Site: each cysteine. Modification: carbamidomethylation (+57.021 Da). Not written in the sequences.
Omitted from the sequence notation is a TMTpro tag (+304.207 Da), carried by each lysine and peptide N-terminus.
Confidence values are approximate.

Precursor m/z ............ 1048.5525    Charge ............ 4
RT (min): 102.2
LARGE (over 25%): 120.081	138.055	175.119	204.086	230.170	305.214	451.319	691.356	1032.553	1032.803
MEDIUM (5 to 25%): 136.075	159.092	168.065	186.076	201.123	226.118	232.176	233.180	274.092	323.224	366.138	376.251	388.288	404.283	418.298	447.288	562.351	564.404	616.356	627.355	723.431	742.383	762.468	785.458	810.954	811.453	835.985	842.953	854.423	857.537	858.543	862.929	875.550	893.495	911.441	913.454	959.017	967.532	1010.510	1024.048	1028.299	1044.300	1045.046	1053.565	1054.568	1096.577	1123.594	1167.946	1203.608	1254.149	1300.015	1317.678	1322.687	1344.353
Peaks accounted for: no assignments
Likeliest peptide: no reliable match
Observed mass: 4190.181 Da

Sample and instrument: The sample under study is from Homo sapiens. Digestion enzyme: trypsin. Acquisition: HCD on Orbitrap Exploris 480.